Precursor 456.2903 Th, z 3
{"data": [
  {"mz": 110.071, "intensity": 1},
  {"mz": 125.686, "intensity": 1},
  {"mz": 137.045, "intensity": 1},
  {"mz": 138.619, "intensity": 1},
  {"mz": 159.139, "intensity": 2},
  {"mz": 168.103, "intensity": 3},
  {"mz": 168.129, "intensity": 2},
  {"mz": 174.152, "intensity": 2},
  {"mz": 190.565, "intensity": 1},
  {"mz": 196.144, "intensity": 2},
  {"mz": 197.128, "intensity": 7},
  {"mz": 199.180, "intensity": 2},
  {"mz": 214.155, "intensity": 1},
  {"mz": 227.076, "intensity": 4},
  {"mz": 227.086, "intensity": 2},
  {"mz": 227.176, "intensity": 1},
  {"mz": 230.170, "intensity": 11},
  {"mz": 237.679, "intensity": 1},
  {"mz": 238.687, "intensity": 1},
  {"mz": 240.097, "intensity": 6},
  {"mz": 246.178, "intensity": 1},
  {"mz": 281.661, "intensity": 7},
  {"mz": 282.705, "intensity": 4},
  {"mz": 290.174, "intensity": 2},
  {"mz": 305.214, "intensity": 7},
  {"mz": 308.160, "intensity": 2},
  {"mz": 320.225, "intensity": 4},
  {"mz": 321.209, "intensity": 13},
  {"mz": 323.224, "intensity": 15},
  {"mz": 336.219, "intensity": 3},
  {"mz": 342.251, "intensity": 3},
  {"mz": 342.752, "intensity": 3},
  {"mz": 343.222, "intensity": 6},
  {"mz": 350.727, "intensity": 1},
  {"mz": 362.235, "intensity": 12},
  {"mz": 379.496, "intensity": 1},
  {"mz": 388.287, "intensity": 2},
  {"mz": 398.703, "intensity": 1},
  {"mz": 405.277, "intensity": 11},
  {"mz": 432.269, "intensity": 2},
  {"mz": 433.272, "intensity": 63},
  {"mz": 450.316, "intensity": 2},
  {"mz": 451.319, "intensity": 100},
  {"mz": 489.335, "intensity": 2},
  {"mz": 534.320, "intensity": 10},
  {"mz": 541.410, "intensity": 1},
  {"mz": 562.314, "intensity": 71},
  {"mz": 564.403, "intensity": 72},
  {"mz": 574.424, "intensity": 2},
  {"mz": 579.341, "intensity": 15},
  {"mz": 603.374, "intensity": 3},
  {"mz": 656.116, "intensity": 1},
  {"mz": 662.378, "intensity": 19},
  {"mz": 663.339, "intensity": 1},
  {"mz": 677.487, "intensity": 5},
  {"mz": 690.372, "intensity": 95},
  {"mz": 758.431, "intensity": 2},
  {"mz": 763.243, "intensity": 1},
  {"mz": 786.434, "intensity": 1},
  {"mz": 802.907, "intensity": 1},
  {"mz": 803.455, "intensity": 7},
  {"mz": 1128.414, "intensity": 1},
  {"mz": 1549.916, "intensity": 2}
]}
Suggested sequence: (tmtpro)-GAEQILK(tmtpro), 99%
Modified residues: a TMTpro tag on the N-terminus and a TMTpro tag on K7
Elemental formula: C49[13C]14H109N11[15N]4O17
Error: +1.0 ppm
Intensity explained: 76%
Cleavages seen: 6 of 6
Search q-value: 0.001
Precursor neutral mass: 1365.849 Da
Order not fixed by the main ion series: none
Assignments:
* 451.319 = y1+
* 690.372 = b4+
* 564.403 = y2+
* 562.314 = b3+
* 433.272 = b2+
* 662.378 = a4+
* 362.235 = b1+
* 405.277 = a2+
* 534.320 = a3+
* 803.455 = b5+
* 305.214 = tag ion
* 677.487 = y3+
* 282.705 = y2++
* 199.180 = internal IL-CO
* 786.434 = b5-NH3+
* 227.176 = internal IL

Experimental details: Proteins were subjected to digestion with trypsin. The instrument in this experiment was Orbitrap Exploris 480. Charge deconvolution was applied to those fragments whose charge was readable.